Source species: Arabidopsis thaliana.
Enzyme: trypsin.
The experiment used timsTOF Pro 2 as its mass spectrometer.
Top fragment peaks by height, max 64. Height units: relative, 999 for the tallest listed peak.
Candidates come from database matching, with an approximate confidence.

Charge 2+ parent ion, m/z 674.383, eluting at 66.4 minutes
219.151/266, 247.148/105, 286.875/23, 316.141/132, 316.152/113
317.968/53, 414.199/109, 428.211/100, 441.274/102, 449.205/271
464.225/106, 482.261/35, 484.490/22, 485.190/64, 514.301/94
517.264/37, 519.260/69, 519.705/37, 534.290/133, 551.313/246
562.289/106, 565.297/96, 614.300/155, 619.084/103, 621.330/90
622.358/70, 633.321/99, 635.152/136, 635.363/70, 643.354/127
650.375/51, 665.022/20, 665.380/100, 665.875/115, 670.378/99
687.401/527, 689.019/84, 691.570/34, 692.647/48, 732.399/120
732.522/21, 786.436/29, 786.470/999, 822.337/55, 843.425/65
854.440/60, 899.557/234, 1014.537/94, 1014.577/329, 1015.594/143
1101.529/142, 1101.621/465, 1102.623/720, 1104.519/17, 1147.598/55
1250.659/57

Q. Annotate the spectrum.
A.
687.40  y7
786.47  y8
899.56  y9
1014.58  y10
1101.62  y11
551.31  y11++
247.15  b2
449.21  b4
562.29  b5
732.40  b7
670.38  y7-NH3
441.27  y9-H2O++
643.35  b6-H2O
843.43  b8-H2O
219.15  a2
534.29  a5
665.38  precursor-H2O++
665.88  precursor-NH3++
316.15  internal SDI

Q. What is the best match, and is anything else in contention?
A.
1. VFSDIVAEGLGIK: 99%